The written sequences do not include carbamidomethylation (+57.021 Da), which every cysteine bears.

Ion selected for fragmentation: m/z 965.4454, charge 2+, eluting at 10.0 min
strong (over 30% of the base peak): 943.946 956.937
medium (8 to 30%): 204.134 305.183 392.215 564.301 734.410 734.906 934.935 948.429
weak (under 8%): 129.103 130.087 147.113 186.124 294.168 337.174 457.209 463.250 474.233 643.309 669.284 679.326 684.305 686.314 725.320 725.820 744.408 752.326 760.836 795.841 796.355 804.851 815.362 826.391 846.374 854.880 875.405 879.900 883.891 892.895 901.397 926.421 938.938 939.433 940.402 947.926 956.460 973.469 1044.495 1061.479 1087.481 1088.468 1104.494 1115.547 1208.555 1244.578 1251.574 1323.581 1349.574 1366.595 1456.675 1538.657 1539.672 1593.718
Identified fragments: y1 147.113 | y2 204.134 | y3 305.183 | y4 392.215 | y5 463.250 | y6 564.301 | y7 679.326 | y8 826.391 | y9 973.469 | y10 1044.495 | y11 1115.547 | y12 1244.578 | y14 1456.675 | y15 1593.718 | y16++ 875.405 | b2 337.174 | b3 474.233 | b5 686.314 | b6 815.362 | b9 1104.494 | b10 1251.574 | b11 1366.595 | b13 1538.657 | y1-H2O 129.103 | y1-NH3 130.087 | y2-H2O 186.124 | b3-NH3 457.209 | b5-NH3 669.284 | b8-H2O 939.433 | b8-NH3 940.402 | b9-NH3 1087.481 | b11-NH3 1349.574 | b12-H2O++ 725.320 | b12-NH3++ 725.820 | b13-H2O++ 760.836 | b14-NH3++ 804.851 | b15-H2O++ 854.880 | b16-NH3++ 883.891 | precursor-NH3++ 956.937 | int RH 294.168 | b13 13C 1539.672
ID: (+43.01)-HRHPDEAAFFDTASTGK, firm
Mods: carbamylation on the N-terminus | Formula: C83H120N26O28 | Precursor mass error: -0.2 ppm | Measured neutral mass: 1928.876 Da

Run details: The sample originates from Homo sapiens. The protease here was trypsin. How were the ions fragmented? By HCD.